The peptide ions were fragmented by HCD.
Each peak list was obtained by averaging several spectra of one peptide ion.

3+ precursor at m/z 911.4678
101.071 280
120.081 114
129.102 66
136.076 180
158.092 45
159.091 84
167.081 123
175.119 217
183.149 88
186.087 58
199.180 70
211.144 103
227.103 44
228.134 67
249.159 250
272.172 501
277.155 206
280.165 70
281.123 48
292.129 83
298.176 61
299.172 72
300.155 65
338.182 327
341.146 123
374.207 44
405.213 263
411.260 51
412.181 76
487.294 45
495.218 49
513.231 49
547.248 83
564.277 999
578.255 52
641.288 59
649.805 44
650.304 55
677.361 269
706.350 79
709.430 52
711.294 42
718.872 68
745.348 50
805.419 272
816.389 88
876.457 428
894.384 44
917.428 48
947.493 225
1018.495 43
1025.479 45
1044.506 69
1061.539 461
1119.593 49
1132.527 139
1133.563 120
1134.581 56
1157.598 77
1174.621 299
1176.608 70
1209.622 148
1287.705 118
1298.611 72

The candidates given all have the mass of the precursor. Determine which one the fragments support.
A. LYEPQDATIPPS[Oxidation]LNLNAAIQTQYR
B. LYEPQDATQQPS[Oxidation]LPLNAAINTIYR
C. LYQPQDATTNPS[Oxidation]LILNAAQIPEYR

The peptide is LYQPQDATTNPS[Oxidation]LILNAAQIPEYR (C). Matched b and y ions stand at 3 for A, 3 for B and 16 for C.

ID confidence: very high, 99%
Peaks accounted for:
| m/z | ion |
|---|---|
| 101.071 | Q immonium |
| 136.076 | Y immonium |
| 158.092 | y1-NH3 |
| 175.119 | y1 |
| 183.149 | internal IP-CO |
| 186.087 | internal NA |
| 211.144 | internal IP |
| 227.103 | internal PE |
| 228.134 | internal LN |
| 249.159 | a2 |
| 277.155 | b2 |
| 292.129 | internal YQ |
| 299.172 | internal LNA |
| 338.182 | y2 |
| 341.146 | internal PQD |
| 405.213 | b3 |
| 412.181 | internal PQDA |
| 513.231 | internal PQDAT |
| 547.248 | y4-NH3 |
| 564.277 | y4 |
| 677.361 | y5 |
| 745.348 | b6 |
| 805.419 | y6 |
| 816.389 | b7 |
| 876.457 | y7 |
| 917.428 | b8 |
| 947.493 | y8 |
| 1044.506 | y9-NH3 |
| 1061.539 | y9 |
| 1132.527 | b10 |
| 1157.598 | y10-NH3 |
| 1174.621 | y10 |
| 1287.705 | y11 |